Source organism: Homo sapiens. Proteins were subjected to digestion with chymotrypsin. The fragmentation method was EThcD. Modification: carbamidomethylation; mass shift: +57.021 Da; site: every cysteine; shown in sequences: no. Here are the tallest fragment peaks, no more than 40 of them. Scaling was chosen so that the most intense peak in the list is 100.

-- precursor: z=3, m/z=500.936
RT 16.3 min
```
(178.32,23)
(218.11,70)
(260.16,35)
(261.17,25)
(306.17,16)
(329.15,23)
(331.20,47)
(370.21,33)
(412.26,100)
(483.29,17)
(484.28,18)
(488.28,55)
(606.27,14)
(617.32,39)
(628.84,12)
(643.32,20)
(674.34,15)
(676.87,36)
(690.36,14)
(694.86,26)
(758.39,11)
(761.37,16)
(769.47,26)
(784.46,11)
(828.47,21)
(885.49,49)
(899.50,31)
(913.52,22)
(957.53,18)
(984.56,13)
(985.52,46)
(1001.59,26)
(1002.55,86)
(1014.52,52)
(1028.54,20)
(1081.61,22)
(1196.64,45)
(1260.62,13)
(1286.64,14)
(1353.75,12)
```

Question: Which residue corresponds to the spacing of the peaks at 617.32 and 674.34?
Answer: They sit 57.02 apart, and that matches glycine (G) (residue mass 57.02).

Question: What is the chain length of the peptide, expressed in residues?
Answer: Its length is 13 residues.

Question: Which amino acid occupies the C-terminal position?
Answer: F, that is, phenylalanine.

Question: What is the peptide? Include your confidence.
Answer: EVNKRPSGVPDRF [99%]

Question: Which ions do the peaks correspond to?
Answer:
mz,ion
306.17,z2
488.28,c4
617.32,z5
628.84,z11++
674.34,z6
676.87,c12++
690.36,y6
761.37,z7
828.47,c7
885.49,c8
984.56,c9
1014.52,z9
1081.61,c10
1196.64,c11
1353.75,y12-H2O

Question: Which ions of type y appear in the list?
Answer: y6.

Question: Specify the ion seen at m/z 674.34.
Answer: Peak m/z 674.34 -> z6: the last 6 residues (GVPDRF), charge 1+.